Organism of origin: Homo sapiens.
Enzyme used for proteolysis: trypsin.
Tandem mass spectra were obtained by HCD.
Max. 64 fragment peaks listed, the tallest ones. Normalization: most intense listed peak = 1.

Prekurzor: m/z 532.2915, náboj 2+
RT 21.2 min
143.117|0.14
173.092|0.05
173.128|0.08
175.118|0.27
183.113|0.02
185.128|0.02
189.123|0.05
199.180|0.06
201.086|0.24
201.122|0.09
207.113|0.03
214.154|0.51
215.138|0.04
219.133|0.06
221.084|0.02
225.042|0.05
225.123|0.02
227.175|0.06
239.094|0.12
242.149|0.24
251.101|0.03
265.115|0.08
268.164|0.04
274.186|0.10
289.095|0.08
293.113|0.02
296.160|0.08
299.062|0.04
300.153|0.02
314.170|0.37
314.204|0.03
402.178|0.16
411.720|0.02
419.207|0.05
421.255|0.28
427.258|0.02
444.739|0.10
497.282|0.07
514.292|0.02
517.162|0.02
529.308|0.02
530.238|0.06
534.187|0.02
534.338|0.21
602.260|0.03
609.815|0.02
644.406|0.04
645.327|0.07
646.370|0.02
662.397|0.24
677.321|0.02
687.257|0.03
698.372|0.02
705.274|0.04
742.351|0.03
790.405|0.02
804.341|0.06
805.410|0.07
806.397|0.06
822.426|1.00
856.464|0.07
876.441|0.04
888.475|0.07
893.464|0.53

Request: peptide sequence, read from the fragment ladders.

The precursor ion (m/z 532.2915, charge 2+) has a neutral mass of 1062.568 Da.

The y series is read from the C-terminus and starts from water plus a proton (19.018):
y1 175.118: +156.100 = R
y2 274.186: +99.068 = V
y3 421.255: +147.069 = F
y4 534.338: +113.083 = L/I
y5 662.397: +128.059 = Q
y6 822.426: +160.029 = C(+57.02)
y7 893.464: +71.038 = A
Subtract the last y ion from the whole peptide (MH+): 170.11 = possibly A + V, or G + L/I (order not shown)

The b ladder begins at 1.007 (a proton) and is read from the N-terminus:
b2 242.149: +241.142 = possibly L/I + Q (order not shown)
b3 402.178: +160.029 = C(+57.02)
b4 530.238: +128.060 = Q

Reading, N- to C-terminus: (170.11 Da)AC[+57.0215]QLFVR (unresolved stretches are given as masses). Mass does not tell L from I, so L stands for either.

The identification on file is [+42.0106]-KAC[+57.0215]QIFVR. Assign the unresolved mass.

Gap 170.11 -> [+42.0106]-K (170.106)
Whole peptide: calculated 1062.564 Da, measured 1062.568.

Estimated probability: 0.98
Annotation:
mz,ion
175.118,y1+ +R
274.186,y2+ +V
421.255,y3+ +F
534.338,y4+ +I
662.397,y5+ +Q
822.426,y6+ +C[+57.0215]
411.720,y6++
893.464,y7+ +A
242.149,b2+ +[+42.0106]-KA
402.178,b3+ +C[+57.0215]
530.238,b4+ +Q
876.441,y7-NH3+
225.123,b2-NH3+
143.117,a1+
214.154,a2+
289.095,internal C[+57.0215]Q